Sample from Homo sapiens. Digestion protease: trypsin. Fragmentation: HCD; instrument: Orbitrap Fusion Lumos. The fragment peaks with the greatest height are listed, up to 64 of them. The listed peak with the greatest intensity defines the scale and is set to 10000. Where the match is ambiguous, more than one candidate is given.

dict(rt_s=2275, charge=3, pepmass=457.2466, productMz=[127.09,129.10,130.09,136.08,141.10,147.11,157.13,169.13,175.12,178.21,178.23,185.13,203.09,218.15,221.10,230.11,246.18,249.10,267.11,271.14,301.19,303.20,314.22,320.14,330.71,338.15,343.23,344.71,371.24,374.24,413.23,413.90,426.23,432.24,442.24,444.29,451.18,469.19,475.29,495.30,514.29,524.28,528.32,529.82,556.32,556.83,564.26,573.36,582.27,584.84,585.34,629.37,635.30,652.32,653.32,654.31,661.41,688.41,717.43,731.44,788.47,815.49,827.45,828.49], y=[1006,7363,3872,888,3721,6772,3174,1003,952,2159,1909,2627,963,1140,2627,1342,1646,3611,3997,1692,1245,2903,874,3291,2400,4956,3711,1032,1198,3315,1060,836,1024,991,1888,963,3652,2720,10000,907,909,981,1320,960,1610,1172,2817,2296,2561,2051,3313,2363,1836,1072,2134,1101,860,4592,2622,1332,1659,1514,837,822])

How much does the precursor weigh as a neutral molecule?
1368.718 Da, found by subtracting 1.00728 from the m/z and multiplying the difference by 3.

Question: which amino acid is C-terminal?
Lysine (K)

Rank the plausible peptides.
1) EHAMLAK[GG]TAGVK (prob. 0.99)

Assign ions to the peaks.
129.10: y1-H2O
130.09: y1-NH3
147.11: y1
157.13: int LA-CO
185.13: int LA
203.09: int AM
230.11: int TAG
246.18: y2
249.10: b2-H2O
267.11: b2
303.20: y3
320.14: b3-H2O
338.15: b3
374.24: y4
451.18: b4-H2O
469.19: b4
475.29: y5
564.26: b5-H2O
582.27: b5
635.30: b6-H2O
717.43: y6
788.47: y7